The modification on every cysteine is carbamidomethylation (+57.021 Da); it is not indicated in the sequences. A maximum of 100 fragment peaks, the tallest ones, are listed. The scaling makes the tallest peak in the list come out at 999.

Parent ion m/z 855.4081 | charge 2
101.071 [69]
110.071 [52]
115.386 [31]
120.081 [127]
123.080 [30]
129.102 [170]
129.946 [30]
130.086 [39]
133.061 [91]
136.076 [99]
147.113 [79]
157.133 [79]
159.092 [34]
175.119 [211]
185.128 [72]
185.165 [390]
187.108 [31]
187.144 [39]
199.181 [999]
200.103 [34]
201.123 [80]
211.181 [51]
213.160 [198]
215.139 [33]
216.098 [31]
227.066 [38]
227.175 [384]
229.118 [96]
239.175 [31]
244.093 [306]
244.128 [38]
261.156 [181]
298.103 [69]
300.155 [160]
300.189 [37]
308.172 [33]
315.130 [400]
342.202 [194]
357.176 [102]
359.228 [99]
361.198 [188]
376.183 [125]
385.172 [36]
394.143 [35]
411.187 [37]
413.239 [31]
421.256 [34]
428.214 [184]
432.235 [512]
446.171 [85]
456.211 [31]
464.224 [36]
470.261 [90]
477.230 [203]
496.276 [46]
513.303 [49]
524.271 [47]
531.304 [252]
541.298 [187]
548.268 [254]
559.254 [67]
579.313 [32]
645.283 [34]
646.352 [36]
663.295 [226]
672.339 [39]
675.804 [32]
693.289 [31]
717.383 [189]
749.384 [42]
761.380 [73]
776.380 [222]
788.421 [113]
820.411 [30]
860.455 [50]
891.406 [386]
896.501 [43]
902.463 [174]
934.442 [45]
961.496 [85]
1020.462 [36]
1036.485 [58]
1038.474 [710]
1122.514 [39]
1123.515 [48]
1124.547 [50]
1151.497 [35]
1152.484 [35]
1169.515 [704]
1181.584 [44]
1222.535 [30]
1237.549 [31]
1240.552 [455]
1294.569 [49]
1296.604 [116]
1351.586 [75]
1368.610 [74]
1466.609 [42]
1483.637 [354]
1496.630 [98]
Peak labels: 147.113 [y1 +K], 261.156 [y2 +N], 376.183 [y3 +D], 477.230 [y4 +T], 548.268 [y5 +A], 663.295 [y6 +D], 776.380 [y7 +L], 891.406 [y8 +D], 1038.474 [y9 +F], 1169.515 [y10 +M], 1240.552 [y11 +A], 1368.610 [y12 +Q], 1483.637 [y13 +D], 227.175 [b2 +LI], 342.202 [b3 +D], 470.261 [b4 +Q], 541.298 [b5 +A], 672.339 [b6 +M], 934.442 [b8 +FD], 129.102 [y1-H2O], 130.086 [y1-NH3], 244.128 [y2-NH3], 645.283 [y6-H2O], 1020.462 [y9-H2O], 1151.497 [y10-H2O], 1152.484 [y10-NH3], 1222.535 [y11-H2O], 1351.586 [y12-NH3], 675.804 [y12-H2O^2], 1466.609 [y13-NH3], 524.271 [b5-NH3], 199.181 [a2], 513.303 [a5], 200.103 [int(QA)], 201.123 [int(ID-CO)], 216.098 [int(DQ-CO)], 229.118 [int(ID)], 244.093 [int(DQ)], 300.155 [int(LDA)], 315.130 [int(DQA)], 357.176 [int(IDQ)], 394.143 [int(MFD)], 428.214 [int(IDQA)], 446.171 [int(DQAM)], 101.071 [imm. Q], 120.081 [imm. F]
Peptide call: LIDQAMFDLDATDNK
Confidence in the match: high
Close rivals: n/a
PTMs: none | Calculated monoisotopic mass: 1708.7978 Da | Precursor mass error: +2.2 ppm | Bond coverage: 13 of 14 | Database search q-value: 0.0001 | Measured neutral mass: 1708.802 Da | Order taken from the database: none

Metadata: Peptides were produced with trypsin as the protease. Tandem mass spectra were obtained on Orbitrap Exploris 480 by means of HCD fragmentation.